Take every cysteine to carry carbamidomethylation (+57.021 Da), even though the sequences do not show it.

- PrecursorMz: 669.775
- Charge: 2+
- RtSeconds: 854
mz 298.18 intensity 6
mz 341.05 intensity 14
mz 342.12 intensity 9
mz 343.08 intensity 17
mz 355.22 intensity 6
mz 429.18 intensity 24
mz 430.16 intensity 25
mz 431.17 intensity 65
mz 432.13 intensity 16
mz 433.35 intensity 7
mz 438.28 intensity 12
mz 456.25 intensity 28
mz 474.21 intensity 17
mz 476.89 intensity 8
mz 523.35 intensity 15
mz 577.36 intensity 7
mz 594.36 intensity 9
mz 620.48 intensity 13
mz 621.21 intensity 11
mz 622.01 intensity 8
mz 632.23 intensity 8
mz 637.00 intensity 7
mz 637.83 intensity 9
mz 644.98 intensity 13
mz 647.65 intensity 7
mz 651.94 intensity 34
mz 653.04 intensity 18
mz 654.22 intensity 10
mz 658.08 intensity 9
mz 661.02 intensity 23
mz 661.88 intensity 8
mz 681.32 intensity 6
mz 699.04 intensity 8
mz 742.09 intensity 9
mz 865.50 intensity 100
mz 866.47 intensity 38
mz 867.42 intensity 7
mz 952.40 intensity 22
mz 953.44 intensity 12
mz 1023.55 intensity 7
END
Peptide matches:
1. EADASPSSAGMCR [very strong]
Theoretical neutral mass: 1337.5340 Da
Explained intensity: 46%
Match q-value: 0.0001
Observed mass: 1337.535 Da
Fragment matches:
523.35,y4
594.36,y5
681.32,y6
865.50,y8
952.40,y9
476.89,y9++
1023.55,y10
474.21,b5
658.08,b7
577.36,y5-NH3
298.18,b3-H2O
456.25,b5-H2O
661.02,p-H2O++
866.47,y8 isotope
953.44,y9 isotope

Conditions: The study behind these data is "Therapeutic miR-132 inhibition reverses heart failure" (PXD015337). The sample was obtained from Rattus norvegicus. Digest: trypsin. These spectra were measured on Orbitrap Fusion Lumos. Fragment masses are of low resolution, good to about 0.5 m/z.